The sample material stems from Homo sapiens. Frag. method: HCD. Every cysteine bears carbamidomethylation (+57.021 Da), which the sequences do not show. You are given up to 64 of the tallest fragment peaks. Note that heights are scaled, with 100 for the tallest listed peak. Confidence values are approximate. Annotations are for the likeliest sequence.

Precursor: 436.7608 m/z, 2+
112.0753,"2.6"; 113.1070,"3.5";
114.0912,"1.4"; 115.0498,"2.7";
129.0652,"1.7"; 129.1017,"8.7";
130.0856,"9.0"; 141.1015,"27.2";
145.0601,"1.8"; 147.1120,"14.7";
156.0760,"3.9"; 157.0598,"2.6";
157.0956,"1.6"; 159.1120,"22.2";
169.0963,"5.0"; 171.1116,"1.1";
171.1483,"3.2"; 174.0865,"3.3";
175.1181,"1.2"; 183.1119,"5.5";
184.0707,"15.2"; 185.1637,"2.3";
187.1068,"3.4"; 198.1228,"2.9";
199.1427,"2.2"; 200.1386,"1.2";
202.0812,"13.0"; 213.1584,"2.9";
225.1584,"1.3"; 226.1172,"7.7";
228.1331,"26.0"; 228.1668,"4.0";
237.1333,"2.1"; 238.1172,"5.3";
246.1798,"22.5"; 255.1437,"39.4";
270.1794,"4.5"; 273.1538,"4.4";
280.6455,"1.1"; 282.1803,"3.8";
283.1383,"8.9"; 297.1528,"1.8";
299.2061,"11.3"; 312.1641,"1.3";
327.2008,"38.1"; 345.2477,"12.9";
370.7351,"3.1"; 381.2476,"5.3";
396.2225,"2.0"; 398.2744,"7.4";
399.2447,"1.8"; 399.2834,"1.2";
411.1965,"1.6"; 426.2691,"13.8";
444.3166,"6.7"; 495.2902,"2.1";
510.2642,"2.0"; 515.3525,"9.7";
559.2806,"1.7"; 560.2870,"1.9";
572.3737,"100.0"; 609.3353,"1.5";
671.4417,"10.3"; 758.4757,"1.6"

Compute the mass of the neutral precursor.
Neutral mass = 2 × (m/z − 1.00728) = 871.507 Da.

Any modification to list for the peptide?
No, none to report.

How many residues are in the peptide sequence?
Peptide length = 10 residues.

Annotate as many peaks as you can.
147.1120 = y1; 246.1798 = y2; 345.2477 = y3; 444.3166 = y4; 515.3525 = y5; 572.3737 = y6; 671.4417 = y7; 758.4757 = y8; 115.0498 = b2; 202.0812 = b3; 129.1017 = y1-H2O; 130.0856 = y1-NH3; 370.7351 = y8-H2O++; 399.2447 = y9-H2O++; 184.0707 = b3-H2O; 283.1383 = b4-H2O; 411.1965 = b6-H2O; 510.2642 = b7-H2O; 609.3353 = b8-H2O; 174.0865 = a3; 129.0652 = int(GA); 145.0601 = int(GS); 157.0956 = int(VG); 159.1120 = int(SV-CO); 169.0963 = int(SV-H2O); 171.1116 = int(AV); 171.1483 = int(VV-CO); 187.1068 = int(SV); 199.1427 = int(VV); 228.1331 = int(VGA); 270.1794 = int(AVV); 327.2008 = int(VGAV)

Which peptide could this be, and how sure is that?
GGSVGAVVVK
Posterior probability: 99%
Alternative assignments: none

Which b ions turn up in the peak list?
b2 and b3.

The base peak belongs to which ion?
m/z 572.3737: y6, the last 6 residues (GAVVVK), charge 1+.